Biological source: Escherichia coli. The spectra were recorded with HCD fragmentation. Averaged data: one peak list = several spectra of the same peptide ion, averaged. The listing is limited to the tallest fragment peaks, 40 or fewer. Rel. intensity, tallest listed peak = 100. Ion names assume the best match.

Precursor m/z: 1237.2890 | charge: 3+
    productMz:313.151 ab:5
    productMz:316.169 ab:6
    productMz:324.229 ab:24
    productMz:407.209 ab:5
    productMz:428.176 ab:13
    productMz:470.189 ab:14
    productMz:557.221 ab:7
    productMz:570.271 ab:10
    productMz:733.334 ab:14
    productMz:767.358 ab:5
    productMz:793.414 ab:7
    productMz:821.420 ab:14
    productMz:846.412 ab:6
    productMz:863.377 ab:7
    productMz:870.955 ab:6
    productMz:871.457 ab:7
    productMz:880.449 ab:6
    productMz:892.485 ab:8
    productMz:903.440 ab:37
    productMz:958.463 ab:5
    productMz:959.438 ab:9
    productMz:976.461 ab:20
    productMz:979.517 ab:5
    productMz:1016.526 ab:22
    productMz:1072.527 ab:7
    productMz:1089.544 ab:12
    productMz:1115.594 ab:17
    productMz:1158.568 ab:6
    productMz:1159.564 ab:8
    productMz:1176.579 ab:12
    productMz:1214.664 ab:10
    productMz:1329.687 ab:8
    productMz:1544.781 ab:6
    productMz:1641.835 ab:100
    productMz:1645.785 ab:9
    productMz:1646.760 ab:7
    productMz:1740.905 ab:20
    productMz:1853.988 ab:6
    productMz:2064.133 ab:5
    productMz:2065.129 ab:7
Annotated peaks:
* 407.21 = y3+ +MTR
* 570.27 = y4+ +Y
* 733.33 = y5+ +Y
* 846.41 = y6+ +L
* 903.44 = y7+ +G
* 1016.53 = y8+ +L
* 1115.59 = y9+ +V
* 1214.66 = y10+ +V
* 1329.69 = y11+ +D
* 1544.78 = y13+ +SQ
* 1641.84 = y14+ +P
* 821.42 = y14++
* 1740.91 = y15+ +V
* 870.96 = y15++
* 1853.99 = y16+ +I
* 2064.13 = y18+ +PI
* 316.17 = b3+ +ALM
* 959.44 = b9-H2O+
* 1072.53 = b10-H2O+
* 313.15 = internal PSQ
* 324.23 = internal PII
* 428.18 = internal PSQD
* 470.19 = internal PAN[Deamidated]GE
* 871.46 = y15++ 13C
* 2065.13 = y18+ 13C
Best match: ALMMSTNN[Deamidated]ILSPAN[Deamidated]GEPIIVPSQDVVLGLYYMTR - uncertain; alternatively ALMMSTN[Deamidated]NILSPAN[Deamidated]GEPIIVPSQDVVLGLYYMTR - outside chance
The peaks do not settle the modification site.
Protein match: DNA-directed RNA polymerase subunit beta' (rpoC, P0A8T7)
Species: Escherichia coli